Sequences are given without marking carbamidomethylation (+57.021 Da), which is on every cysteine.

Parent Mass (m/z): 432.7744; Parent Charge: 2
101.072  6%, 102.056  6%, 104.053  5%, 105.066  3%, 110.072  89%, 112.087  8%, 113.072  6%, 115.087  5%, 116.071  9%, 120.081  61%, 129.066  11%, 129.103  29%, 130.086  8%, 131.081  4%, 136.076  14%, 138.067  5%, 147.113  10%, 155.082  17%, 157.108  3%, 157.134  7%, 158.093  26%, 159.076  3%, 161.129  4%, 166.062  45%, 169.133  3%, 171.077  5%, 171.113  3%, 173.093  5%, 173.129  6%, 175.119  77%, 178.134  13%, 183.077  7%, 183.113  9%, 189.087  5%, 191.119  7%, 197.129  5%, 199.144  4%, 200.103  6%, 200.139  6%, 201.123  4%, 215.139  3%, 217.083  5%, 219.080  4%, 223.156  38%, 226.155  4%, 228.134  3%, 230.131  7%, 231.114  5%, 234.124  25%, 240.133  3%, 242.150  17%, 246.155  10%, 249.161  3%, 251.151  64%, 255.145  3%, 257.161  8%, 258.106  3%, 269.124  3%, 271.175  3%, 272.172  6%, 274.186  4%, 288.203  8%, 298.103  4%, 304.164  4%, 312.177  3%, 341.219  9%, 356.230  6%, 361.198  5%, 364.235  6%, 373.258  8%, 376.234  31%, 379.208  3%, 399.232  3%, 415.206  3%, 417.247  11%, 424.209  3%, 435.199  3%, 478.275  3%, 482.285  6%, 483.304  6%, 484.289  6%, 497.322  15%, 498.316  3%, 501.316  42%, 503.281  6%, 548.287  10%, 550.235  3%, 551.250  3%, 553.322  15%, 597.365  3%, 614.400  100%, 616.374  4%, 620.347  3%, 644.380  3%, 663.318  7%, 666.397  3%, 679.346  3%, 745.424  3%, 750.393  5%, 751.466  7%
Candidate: IHLQVVR
Posterior probability: 99%
Calculated monoisotopic mass: 863.5341 Da | Error: +0.1 ppm | Intensity explained: 51% | Cleavages seen: 6 of 6 | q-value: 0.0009 | Order not shown by the fragments: none
Fragment annotation: 614.400 is y5, 110.072 is Imm-H, 175.119 is y1, 251.151 is b2, 501.316 is y4, 223.156 is a2, 376.234 is y6²⁺, 158.093 is y1-NH3, 242.150 is internal LQ, 341.219 is internal LQV, 112.087 is Imm-R-NH3, 257.161 is y2-NH3, 373.258 is y3, 751.466 is y6, 483.304 is y4-H2O, 200.139 is internal QV-CO, 364.235 is b3, 484.289 is y4-NH3, 356.230 is y3-NH3, 101.072 is Imm-Q, 199.144 is internal VV, 274.186 is y2, 379.208 is internal HLQ, 157.108 is y1-H2O, 478.275 is internal HLQV, 228.134 is internal QV

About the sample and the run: Organism: Neurospora crassa. The sample: strain: FGSC 2489; genotype: wild type; medium: Vogel's salts, pre-grown on 2% sucrose; treatment: D-xylose; dose: 2 mM; time: 2 minute. Digested with trypsin. Instrument = Q Exactive.